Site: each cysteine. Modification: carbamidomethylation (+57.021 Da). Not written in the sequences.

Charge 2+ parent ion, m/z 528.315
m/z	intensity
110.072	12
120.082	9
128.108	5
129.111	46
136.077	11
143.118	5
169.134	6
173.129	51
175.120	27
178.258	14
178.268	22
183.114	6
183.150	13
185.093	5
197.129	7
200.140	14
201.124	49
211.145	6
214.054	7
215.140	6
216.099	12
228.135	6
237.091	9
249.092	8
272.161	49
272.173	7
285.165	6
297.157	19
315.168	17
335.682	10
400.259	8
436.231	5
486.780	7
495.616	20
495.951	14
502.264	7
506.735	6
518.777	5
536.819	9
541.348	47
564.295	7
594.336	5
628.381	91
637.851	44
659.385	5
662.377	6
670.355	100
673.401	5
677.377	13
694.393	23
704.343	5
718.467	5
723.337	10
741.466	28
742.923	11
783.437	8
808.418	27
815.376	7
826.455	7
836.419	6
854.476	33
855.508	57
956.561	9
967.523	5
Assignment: VTNISPGIVR
Match confidence: 0.99
Modifications: none
Chemical formula: C46H82N14O14
Monoisotopic mass: 1054.6135 Da
Bond coverage: 6 of 9
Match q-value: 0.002
Order not fixed by the main ion series: P6-V9
Matched peaks: {"a2": 173.129, "y1": 175.120, "b2-H2O": 183.114, "b2": 201.124, "b3-H2O": 297.157, "b3": 315.168, "y5": 541.348, "y6": 628.381, "y7": 741.466, "y8": 855.508, "y9": 956.561}
Apparently also in the isolation window: TM(ox)MLQNFR [z=2] - b2 249.092, y3 436.231, y4 564.295, y5 677.377, y6 808.418

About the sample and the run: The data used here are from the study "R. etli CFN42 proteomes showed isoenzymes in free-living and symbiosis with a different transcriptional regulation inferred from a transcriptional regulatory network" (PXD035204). Material from Rhizobium etli CFN 42 was analysed. Recorded for this sample: strain: CFN42; material: bacteroids from root nodules; setting: symbiosis with Phaseolus vulgaris; time: 18 days post-inoculation. The protease used was trypsin. Tandem mass spectra were obtained on LTQ by means of HCD fragmentation.